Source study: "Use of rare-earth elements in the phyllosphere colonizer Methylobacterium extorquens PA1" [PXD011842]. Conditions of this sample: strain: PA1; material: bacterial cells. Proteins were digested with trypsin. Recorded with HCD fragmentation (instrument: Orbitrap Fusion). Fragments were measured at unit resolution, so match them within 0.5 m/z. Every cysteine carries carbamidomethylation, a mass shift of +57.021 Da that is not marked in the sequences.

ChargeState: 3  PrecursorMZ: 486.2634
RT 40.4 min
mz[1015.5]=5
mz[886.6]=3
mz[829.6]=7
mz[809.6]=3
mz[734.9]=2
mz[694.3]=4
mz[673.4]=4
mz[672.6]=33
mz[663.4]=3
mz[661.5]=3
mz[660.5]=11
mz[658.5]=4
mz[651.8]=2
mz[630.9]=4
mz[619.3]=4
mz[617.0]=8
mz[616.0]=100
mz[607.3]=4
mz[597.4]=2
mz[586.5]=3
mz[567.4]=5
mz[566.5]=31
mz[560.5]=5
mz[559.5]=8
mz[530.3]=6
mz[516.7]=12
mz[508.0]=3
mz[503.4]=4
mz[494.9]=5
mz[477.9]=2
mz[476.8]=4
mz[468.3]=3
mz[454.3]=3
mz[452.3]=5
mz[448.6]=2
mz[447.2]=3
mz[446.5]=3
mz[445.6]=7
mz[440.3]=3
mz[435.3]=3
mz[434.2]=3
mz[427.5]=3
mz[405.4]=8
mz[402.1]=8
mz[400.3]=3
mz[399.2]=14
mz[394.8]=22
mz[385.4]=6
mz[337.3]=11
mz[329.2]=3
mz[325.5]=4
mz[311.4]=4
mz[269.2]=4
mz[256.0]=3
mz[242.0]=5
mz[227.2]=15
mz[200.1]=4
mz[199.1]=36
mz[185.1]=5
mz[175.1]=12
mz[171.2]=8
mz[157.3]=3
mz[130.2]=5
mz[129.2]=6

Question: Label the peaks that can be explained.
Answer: 175.1 is y1; 199.1 is a2; 227.2 is b2; 337.3 is y5²⁺; 394.8 is y6²⁺; 402.1 is y3; 452.3 is y7²⁺; 516.7 is y8²⁺; 566.5 is y9²⁺; 616.0 is y10²⁺; 672.6 is y11²⁺

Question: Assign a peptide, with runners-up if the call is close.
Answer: LLVVEDDRDINR
Estimated probability: 0.99

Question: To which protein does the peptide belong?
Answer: Response regulator transcription factor (KEC54_08225, A0AAX3WL38), residues 3 to 14 (shared; other genes: 2).

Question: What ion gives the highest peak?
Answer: m/z 616.0 = y10²⁺; the last 10 residues (VVEDDRDINR), charge 2+.

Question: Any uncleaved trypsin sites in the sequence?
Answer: After R8; 1 in total.

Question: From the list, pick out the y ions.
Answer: y1, y3, y5, y6, y7, y8, y9, y10 and y11.